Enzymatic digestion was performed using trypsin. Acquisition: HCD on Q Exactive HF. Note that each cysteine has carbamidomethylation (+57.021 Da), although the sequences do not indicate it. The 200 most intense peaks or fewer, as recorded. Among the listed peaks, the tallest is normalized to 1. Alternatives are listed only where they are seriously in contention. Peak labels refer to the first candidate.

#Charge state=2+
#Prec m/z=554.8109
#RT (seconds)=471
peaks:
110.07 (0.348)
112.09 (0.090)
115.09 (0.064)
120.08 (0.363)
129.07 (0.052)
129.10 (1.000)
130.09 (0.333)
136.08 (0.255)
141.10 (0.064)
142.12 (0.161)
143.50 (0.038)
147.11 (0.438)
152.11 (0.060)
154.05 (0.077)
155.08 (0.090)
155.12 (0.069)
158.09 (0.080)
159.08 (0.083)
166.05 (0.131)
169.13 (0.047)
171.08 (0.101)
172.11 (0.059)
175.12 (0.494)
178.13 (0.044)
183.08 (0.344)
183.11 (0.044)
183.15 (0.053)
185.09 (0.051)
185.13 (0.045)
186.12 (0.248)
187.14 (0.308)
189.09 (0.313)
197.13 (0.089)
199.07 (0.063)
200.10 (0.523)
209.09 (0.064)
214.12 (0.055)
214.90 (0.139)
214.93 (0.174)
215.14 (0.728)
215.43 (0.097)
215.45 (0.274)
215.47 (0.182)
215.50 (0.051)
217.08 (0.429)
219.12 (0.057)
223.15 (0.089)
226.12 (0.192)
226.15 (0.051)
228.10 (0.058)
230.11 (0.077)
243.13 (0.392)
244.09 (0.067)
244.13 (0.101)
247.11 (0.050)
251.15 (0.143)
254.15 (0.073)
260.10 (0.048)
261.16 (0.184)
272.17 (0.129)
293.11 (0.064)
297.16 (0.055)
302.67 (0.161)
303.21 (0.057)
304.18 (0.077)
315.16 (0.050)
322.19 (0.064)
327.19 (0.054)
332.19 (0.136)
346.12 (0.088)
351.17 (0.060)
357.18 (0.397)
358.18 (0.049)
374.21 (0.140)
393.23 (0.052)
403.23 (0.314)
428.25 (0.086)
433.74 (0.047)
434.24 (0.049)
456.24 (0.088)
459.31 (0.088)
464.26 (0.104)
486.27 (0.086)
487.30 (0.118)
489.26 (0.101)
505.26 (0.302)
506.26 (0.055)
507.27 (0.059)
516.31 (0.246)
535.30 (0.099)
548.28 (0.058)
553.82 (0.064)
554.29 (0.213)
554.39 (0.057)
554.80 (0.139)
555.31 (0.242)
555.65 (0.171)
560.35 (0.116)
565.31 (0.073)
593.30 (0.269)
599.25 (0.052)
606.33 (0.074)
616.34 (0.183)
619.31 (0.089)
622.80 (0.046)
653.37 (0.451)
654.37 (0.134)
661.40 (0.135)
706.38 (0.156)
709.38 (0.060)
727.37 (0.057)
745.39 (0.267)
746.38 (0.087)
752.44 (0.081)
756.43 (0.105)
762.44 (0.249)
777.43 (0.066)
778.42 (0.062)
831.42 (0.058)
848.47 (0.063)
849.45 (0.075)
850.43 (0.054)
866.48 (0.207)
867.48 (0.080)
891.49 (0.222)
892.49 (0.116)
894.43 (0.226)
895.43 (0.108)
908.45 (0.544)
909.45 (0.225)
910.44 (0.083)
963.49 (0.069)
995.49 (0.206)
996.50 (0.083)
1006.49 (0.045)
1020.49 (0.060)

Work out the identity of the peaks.
| m/z | ion |
|---|---|
| 147.11 | y1 +K |
| 261.16 | y2 +N |
| 332.19 | y3 +A |
| 403.23 | y4 +A |
| 516.31 | y5 +I |
| 653.37 | y6 +H |
| 327.19 | y6^2 |
| 752.44 | y7 +V |
| 866.48 | y8 +N |
| 433.74 | y8^2 |
| 243.13 | b2 +LE |
| 357.18 | b3 +N |
| 456.24 | b4 +V |
| 593.30 | b5 +H |
| 297.16 | b5^2 |
| 706.38 | b6 +I |
| 777.43 | b7 +A |
| 848.47 | b8 +A |
| 129.10 | y1-H2O |
| 130.09 | y1-NH3 |
| 244.13 | y2-NH3 |
| 315.16 | y3-NH3 |
| 849.45 | y8-NH3 |
| 489.26 | y9-H2O^2 |
| 215.14 | a2 |
| 428.25 | a4 |
| 565.31 | a5 |
| 554.80 | prec^2 |
| 322.19 | int. HIA |
| 351.17 | int. NVH |
| 393.23 | int. HIAA |
| 464.26 | int. NVHI |
| 110.07 | imm(H) |
| 358.18 | b3 iso1 |
| 434.24 | y8^2 iso1 |
| 654.37 | y6 iso1 |
| 778.42 | b7 iso1 |
| 867.48 | y8 iso1 |

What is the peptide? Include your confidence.
LENVHIAANK
ID confidence: very strong

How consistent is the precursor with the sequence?
theoretical_mz=554.8091; error=+3.2 ppm.

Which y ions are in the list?
y1, y2, y3, y4, y5, y6, y7 and y8.

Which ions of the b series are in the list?
b2, b3, b4, b5, b6, b7 and b8.

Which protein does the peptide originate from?
Serine hydroxymethyltransferase (LOC100843106, I1GNI8), residues 401 to 410.